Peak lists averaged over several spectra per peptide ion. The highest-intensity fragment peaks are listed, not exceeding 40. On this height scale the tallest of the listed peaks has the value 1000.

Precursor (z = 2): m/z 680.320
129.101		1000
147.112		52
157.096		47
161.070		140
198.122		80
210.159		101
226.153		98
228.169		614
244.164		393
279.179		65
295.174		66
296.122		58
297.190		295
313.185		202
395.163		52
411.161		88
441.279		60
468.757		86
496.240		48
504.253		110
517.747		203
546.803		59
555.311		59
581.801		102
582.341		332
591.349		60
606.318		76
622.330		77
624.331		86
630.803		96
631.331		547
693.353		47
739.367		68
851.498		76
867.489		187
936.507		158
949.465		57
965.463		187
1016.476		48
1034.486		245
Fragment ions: 147.11 (y1), 244.16 (y2), 411.16 (y3), 739.37 (y6), 965.46 (y8), 228.17 (b2), 395.16 (b3), 949.47 (b8), 129.10 (y1-H2O), 226.15 (y2-H2O), 313.19 (y3-H3PO4), 441.28 (y4-H3PO4), 867.49 (y8-H3PO4), 1034.49 (y9-H3PO4), 517.75 (y9-H3PO4^2+), 210.16 (b2-H2O), 297.19 (b3-H3PO4), 624.33 (b6-H3PO4), 851.50 (b8-H3PO4), 631.33 (p-H3PO4^2+), 555.31 (internal PETVK)
Sequences that fit: {"VKS[+79.9663]PETVKS[+79.9663]PK": 0.99}
Theoretical neutral mass: 1358.6248 Da
Matched intensity: 73%
From protein: Titin (Ttn, A2ASS6)

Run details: Taxonomy: Mus musculus. Fragmentation | HCD.